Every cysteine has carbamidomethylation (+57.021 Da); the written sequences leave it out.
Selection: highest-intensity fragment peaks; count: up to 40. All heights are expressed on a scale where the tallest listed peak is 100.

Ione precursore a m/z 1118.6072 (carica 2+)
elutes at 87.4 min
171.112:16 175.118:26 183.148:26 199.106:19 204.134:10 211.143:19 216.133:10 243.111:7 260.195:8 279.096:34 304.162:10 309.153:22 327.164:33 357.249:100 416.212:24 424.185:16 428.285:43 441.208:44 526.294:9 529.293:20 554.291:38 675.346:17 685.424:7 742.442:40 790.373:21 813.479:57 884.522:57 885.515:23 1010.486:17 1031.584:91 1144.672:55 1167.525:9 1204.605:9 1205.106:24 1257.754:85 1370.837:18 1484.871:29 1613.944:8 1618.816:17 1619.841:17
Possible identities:
1. YDFPTQNILLFAAGSGLAPIK | very strong
Mods: none
Share of listed intensity explained: 74%
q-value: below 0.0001
Precursor neutral mass: 2235.200 Da
Matched peaks: {"357.249": "y3", "1031.584": "y11", "1257.754": "y13", "884.522": "y10", "813.479": "y9", "1144.672": "y12", "441.208": "int(PTQN)", "428.285": "y4", "742.442": "y8", "554.291": "int(PTQNI)", "279.096": "b2", "327.164": "int(PTQ)", "1484.871": "y15", "183.148": "int(PI-CO)", "309.153": "int(PTQ-H2O)", "211.143": "int(PI)", "199.106": "int(PT)", "1370.837": "y14", "171.112": "int(GL)", "260.195": "y2", "685.424": "y7"}

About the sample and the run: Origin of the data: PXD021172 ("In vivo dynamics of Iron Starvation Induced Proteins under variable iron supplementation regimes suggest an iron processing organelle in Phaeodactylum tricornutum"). Derived from Phaeodactylum tricornutum. The study follows the in vivo localisation of fluorescently tagged iron starvation induced proteins in the diatom Phaeodactylum tricornutum under different iron sources and iron status. A global proteomic analysis compared iron-deficient cells with iron-deficient cells exposed to the siderophore-analogue gallium-desferrichrome (Ga(III)-DFCH) to identify cellular responses to siderophores. The sample was digested using trypsin. MS instrument: Q Exactive Plus.